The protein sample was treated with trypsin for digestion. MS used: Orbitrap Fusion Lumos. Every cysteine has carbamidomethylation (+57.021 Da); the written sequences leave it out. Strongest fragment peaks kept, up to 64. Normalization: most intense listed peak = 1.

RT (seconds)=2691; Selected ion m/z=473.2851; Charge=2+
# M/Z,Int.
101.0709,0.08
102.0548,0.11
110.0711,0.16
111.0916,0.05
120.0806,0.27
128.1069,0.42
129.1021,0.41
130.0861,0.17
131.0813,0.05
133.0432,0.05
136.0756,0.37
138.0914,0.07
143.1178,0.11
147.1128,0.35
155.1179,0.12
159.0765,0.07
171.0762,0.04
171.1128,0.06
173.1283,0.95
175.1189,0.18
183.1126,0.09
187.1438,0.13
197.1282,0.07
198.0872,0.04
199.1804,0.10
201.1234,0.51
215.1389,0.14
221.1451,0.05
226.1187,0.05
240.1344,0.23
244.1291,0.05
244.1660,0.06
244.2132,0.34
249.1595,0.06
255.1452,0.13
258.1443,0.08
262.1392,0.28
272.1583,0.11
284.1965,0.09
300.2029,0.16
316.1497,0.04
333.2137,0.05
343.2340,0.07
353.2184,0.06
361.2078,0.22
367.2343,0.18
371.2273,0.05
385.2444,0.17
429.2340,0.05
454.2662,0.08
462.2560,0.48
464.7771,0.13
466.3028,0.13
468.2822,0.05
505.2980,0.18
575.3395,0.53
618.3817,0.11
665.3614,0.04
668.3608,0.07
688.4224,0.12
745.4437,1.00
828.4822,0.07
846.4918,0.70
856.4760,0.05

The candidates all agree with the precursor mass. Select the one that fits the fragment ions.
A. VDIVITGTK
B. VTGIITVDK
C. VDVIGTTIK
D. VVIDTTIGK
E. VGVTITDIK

B.

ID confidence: very strong
Peak assignments:
mz,ion
745.4437,y7
173.1283,a2
846.4918,y8
575.3395,y5
201.1234,b2
462.2560,y4
129.1021,y1-H2O
147.1128,y1
262.1392,y2
240.1344,b3-H2O
361.2078,y3
385.2444,internal TGII
130.0861,y1-NH3
215.1389,internal IT
466.3028,b5-H2O
187.1438,internal IT-CO
688.4224,y6
143.1178,internal GI-CO
272.1583,internal TGI
183.1126,b2-H2O
284.1965,internal GII
258.1443,b3
159.0765,internal TG
828.4822,y8-H2O
197.1282,internal IT-H2O
343.2340,a4
353.2184,b4-H2O
171.1128,internal GI
244.1291,y2-H2O
131.0813,internal TG-CO
429.2340,internal ITVD
371.2273,b4
316.1497,internal TVD